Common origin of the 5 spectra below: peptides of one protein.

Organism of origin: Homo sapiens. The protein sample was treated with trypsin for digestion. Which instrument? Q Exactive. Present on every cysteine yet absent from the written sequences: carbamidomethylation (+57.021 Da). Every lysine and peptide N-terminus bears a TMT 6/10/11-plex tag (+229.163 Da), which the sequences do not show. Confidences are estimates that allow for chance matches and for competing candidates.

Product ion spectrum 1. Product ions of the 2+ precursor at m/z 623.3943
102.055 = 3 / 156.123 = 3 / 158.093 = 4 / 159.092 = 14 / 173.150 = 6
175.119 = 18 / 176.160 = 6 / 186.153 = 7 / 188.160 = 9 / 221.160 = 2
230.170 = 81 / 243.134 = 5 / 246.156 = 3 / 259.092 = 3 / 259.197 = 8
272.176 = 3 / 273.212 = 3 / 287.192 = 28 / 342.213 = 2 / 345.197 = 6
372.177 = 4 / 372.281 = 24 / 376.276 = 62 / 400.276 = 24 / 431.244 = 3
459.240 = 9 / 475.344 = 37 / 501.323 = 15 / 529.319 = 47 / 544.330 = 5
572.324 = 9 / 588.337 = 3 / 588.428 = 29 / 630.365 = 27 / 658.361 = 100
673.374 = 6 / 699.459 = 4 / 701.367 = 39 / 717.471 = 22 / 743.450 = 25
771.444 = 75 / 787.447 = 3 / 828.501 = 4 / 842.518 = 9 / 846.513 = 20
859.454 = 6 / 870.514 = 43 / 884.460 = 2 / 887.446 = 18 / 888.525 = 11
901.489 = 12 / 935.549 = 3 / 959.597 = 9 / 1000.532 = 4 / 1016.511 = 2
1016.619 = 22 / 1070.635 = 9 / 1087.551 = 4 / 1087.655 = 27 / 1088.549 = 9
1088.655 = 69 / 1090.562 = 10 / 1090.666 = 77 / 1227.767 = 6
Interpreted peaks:
376.28: y1 +K
475.34: y2 +V
588.43: y3 +L
717.47: y4 +E
846.51: y5 +E
959.60: y6 +L
287.19: b1 +G
400.28: b2 +L
529.32: b3 +E
658.36: b4 +E
771.44: b5 +L
870.51: b6 +V
699.46: y4-H2O
828.50: y5-H2O
259.20: a1
372.28: a2
501.32: a3
630.37: a4
743.45: a5
842.52: a6
243.13: int. LE
259.09: int. EE
372.18: int. LEE
102.06: imm(E)
230.17: tag ion
Interpretation: GLEELVK (0.99)

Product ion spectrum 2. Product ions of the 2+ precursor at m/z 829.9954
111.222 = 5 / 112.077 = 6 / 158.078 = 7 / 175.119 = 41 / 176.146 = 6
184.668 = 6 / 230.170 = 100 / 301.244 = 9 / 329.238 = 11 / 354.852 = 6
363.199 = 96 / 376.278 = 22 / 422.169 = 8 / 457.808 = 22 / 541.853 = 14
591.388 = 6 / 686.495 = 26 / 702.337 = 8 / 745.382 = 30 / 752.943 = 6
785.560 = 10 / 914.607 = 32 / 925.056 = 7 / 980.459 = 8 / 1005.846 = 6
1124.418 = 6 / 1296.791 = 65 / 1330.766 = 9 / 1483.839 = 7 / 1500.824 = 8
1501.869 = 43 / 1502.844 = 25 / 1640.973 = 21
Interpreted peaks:
175.12: y1 +R
363.20: y3 +TS
745.38: y7
329.24: b1 +V
686.50: b2 +K
785.56: b3 +V
914.61: b4 +E
541.85: b6^2 +PA
591.39: b7^2 +V
1296.79: b8 +D
301.24: a1
230.17: tag ion
Interpretation: VKVEPAVDTSR (0.99)

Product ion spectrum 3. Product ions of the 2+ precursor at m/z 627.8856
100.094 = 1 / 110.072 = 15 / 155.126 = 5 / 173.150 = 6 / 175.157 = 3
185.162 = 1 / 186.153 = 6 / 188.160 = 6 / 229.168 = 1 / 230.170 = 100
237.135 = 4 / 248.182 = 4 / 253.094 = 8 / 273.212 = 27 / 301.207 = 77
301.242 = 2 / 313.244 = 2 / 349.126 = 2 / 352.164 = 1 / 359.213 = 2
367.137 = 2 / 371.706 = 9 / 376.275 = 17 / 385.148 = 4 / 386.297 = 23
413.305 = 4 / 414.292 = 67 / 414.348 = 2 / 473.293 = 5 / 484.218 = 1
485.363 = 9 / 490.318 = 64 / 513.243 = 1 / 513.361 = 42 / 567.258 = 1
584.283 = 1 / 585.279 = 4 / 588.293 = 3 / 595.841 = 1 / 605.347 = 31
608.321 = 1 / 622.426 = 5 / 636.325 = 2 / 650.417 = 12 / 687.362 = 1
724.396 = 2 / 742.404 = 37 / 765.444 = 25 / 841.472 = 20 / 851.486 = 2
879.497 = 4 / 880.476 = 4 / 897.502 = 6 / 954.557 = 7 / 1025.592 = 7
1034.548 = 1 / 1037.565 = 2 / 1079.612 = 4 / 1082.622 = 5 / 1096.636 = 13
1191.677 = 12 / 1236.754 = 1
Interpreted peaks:
376.28: y1 +K
490.32: y2 +N
605.35: y3 +D
742.40: y4 +H
371.71: y4^2
841.47: y5 +V
954.56: y6 +I
301.21: b1 +A
414.29: b2 +I
513.36: b3 +V
650.42: b4 +H
765.44: b5 +D
473.29: y2-NH3
724.40: y4-H2O
273.21: a1
386.30: a2
485.36: a3
622.43: a4
237.14: int. VH
253.09: int. HD
352.16: int. VHD
367.14: int. HDN
110.07: imm(H)
230.17: tag ion
Interpretation: AIVHDNK (0.90)

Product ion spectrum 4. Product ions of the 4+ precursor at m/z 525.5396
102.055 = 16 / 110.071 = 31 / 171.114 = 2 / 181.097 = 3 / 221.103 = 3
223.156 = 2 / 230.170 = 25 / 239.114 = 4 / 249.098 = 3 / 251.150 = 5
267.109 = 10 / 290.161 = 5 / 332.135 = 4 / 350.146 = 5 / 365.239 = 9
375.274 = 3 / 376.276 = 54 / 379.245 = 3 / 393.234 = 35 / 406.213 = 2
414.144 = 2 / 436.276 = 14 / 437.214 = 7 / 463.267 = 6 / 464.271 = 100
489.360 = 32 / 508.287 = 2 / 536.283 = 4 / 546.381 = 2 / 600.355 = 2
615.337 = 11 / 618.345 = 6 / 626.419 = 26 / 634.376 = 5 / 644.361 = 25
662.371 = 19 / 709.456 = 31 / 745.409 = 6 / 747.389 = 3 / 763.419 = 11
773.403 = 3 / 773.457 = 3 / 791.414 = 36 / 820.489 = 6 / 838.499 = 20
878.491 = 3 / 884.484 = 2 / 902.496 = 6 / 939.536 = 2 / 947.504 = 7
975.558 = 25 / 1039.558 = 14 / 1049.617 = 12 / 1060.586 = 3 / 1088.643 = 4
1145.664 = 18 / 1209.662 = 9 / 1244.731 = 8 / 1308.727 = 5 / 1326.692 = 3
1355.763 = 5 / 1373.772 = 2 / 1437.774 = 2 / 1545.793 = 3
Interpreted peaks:
376.28: y1 +K
489.36: y2 +I
626.42: y3 +H
773.46: y4 +M(+15.99)
902.50: y5 +E
1039.56: y6 +H
1209.66: y8 +GL
1308.73: y9 +V
1437.77: y10 +E
393.23: b1 +Y
464.27: b2 +A
662.37: b4 +PT
791.41: b5 +E
947.50: b7 +VG
1060.59: b8 +L
1326.69: b10 +HE
709.46: y4-CH4SO
838.50: y5-CH4SO
884.48: y5-H2O
975.56: y6-CH4SO
1088.64: y7-CH4SO
1145.66: y8-CH4SO
1244.73: y9-CH4SO
1373.77: y10-CH4SO
644.36: b4-H2O
773.40: b5-H2O
365.24: a1
436.28: a2
634.38: a4
763.42: a5
171.11: int. GL
223.16: int. LH-CO
239.11: int. HE-CO
249.10: int. HE-H2O
251.15: int. LH
267.11: int. HE
414.14: int. HEM(+15.99)
437.21: int. GLHE
102.06: imm(E)
110.07: imm(H)
230.17: tag ion
Interpretation: YAPTEVGLHEM(+15.99)HIK (0.99)

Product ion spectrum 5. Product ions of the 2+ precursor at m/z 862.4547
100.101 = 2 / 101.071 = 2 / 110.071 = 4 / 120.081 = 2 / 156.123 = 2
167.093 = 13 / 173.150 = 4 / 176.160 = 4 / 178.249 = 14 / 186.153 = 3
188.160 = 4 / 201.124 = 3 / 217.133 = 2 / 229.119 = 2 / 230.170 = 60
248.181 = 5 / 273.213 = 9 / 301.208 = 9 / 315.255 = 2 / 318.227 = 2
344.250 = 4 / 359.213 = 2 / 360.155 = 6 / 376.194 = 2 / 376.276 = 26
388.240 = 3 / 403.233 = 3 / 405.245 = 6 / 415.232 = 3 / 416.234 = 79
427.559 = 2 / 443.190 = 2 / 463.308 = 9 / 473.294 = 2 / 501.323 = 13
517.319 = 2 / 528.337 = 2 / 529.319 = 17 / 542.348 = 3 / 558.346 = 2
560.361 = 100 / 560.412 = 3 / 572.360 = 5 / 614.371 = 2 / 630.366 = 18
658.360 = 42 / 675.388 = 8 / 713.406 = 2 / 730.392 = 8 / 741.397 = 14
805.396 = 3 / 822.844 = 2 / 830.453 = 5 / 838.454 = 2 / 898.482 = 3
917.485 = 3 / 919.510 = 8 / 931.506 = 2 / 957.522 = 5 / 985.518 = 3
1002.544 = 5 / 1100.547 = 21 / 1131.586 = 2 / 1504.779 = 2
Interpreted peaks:
376.28: y1 +K
463.31: y2 +S
560.36: y3 +P
675.39: y4 +D
919.51: y6 +PF
301.21: b1 +A
416.23: b2 +D
529.32: b3 +I
658.36: b4 +E
805.40: b5 +M(+15.99)
542.35: y3-H2O
1002.54: y7-CH4SO
1131.59: y8-CH4SO
741.40: b5-CH4SO
838.45: b6-CH4SO
985.52: b7-CH4SO
1100.55: b8-CH4SO
273.21: a1
388.24: a2
501.32: a3
630.37: a4
830.45: precursor-CH4SO^2
201.12: int. DI-CO
229.12: int. DI
360.16: int. PFD
120.08: imm(F)
230.17: tag ion
Interpretation: ADIEM(+15.99)PFDPSK (0.99)

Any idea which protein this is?
Filamin-B (FLNB, O75369).